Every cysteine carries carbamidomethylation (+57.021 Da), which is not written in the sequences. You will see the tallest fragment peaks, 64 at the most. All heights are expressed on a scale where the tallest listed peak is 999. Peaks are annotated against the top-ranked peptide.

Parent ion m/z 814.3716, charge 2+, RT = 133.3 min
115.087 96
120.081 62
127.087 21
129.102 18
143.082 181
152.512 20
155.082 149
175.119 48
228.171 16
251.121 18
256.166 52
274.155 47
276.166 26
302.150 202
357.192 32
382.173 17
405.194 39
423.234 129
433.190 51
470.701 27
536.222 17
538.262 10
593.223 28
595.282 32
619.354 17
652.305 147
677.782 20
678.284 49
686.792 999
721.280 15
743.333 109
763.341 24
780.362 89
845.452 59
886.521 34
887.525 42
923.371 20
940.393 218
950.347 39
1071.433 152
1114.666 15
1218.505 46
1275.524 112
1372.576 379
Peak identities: 175.119 [y_1]; 276.166 [y_2]; 423.234 [y_3]; 538.262 [y_4]; 595.282 [y_5]; 652.305 [y_6]; 780.362 [y_7]; 940.393 [y_8]; 470.701 [y_8^2]; 1071.433 [y_9]; 536.222 [y_9^2]; 1218.505 [y_10]; 1275.524 [y_11]; 1372.576 [y_12]; 686.792 [y_12^2]; 743.333 [y_13^2]; 143.082 [b_1]; 256.166 [b_2]; 763.341 [y_7-NH3]; 382.173 [y_7-NH3^2]; 923.371 [y_8-NH3]; 677.782 [y_12-H2O^2]; 678.284 [y_12-NH3^2]; 115.087 [a_1]; 228.171 [a_2]; 127.087 [internal PG-CO]; 155.082 [internal PG]; 302.150 [internal PGF]; 433.190 [internal PGFM]; 593.223 [internal PGFMC]; 721.280 [internal PGFMCQ]; 120.081 [imm(F)]
Plausible peptides: {"(carb)-VIPGFMCQGGDFTR": "probable"}
Elemental formula: C70H106N20O21S2
Matched intensity: 90%
Cleavages seen: 13 of 13
Taxon: Nematostella vectensis
Measured neutral mass: 1626.729 Da
Residues the ladder does not order: none

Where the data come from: The biological source of the sample is Nematostella vectensis. Digest: trypsin. Data were collected with HCD fragmentation on Q Exactive.